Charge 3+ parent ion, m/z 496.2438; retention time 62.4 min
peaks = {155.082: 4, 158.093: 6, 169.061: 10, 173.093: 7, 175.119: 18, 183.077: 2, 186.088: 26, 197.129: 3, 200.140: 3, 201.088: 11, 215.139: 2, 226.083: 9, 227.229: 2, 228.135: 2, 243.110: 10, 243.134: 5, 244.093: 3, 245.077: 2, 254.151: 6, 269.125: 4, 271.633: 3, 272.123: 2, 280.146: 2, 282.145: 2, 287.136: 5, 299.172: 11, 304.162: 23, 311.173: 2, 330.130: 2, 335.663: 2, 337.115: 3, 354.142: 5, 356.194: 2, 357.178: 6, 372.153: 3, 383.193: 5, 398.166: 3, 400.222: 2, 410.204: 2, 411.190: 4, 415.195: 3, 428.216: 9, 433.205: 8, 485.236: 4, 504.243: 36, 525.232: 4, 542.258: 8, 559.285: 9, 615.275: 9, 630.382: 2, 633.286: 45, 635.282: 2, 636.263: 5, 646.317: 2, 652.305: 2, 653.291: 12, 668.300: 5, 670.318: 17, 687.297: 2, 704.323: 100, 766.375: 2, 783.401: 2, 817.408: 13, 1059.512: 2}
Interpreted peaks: 175.119 y(1) | 304.162 y(2) | 433.205 y(3) | 504.243 y(4) | 633.286 y(5) | 704.323 y(6) | 817.408 y(7) | 1059.512 y(9) | 186.088 b(2) | 299.172 b(3) | 428.216 b(4) | 542.258 b(5) | 670.318 b(6) | 783.401 b(7) | 287.136 y(2)-NH3 | 415.195 y(3)-H2O | 615.275 y(5)-H2O | 687.297 y(6)-NH3 | 169.061 b(2)-NH3 | 282.145 b(3)-NH3 | 410.204 b(4)-H2O | 411.190 b(4)-NH3 | 525.232 b(5)-NH3 | 652.305 b(6)-H2O | 653.291 b(6)-NH3 | 766.375 b(7)-NH3 | 158.093 a(2) | 400.222 a(4) | 173.093 internal AE-CO | 183.077 internal AE-H2O | 200.140 internal NL-CO | 201.088 internal AE | 215.139 internal LE-CO | 226.083 internal EN-H2O | 228.135 internal NL | 243.110 internal NQ | 243.134 internal LE | 244.093 internal EN | 272.123 internal AEA | 330.130 internal EAE | 354.142 internal ENQ-H2O | 356.194 internal NQI | 357.178 internal NLE | 372.153 internal ENQ | 485.236 internal LENQ
Candidates: {"ANLENQIAEAEER": "confident"}
Modified residues: none
Formula: C60H99N19O25
Calculated mass: 1485.7059 Da
Error: +2.4 ppm
Matched intensity: 87%
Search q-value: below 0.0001
Residues the ladder does not order: A1-N2

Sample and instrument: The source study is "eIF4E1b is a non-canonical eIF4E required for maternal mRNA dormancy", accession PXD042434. The sample was taken from Danio rerio. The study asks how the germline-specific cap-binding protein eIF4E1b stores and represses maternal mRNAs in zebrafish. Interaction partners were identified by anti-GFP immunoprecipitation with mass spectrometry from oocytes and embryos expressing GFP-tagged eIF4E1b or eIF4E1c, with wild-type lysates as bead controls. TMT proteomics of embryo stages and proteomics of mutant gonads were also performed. Peptides were produced with trypsin as the protease. The experiment used HCD for fragmentation.